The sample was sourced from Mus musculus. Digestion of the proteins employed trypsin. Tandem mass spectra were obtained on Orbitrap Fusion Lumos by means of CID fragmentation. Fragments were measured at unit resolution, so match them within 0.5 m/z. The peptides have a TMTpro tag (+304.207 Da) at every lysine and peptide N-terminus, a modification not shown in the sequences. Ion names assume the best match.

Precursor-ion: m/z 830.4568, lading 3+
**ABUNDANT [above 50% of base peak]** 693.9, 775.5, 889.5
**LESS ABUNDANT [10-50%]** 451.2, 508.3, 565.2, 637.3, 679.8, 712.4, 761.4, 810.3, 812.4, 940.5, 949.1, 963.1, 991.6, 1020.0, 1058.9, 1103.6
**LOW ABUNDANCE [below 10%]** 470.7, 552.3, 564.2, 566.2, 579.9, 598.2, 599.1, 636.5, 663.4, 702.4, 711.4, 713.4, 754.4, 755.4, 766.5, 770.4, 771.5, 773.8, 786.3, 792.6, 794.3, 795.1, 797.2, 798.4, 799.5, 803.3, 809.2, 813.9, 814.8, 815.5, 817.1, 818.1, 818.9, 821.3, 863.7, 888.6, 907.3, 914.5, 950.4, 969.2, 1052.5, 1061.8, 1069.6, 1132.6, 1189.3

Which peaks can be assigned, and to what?
451.2  y1 +K
508.3  y2 +G
712.4  y4 +FG
940.5  y6 +ID
1103.6  y7 +Y
702.4  b3 +IFH
815.5  b4 +I
914.5  b5 +V
637.3  b8++ +EDD
693.9  b9++ +L
775.5  b10++ +Y
889.5  b12++ +ID
991.6  b14++ +FG
1020.0  b15++ +G
565.2  y3 or b2
963.1  y14++ or b13++
713.4  y4 13C

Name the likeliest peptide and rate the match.
IFHIVEDDLYIDFGGK [very strong]

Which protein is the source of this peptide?
Small ribosomal subunit protein bS1m (Mrps28, Q9CY16), residues 103 to 118.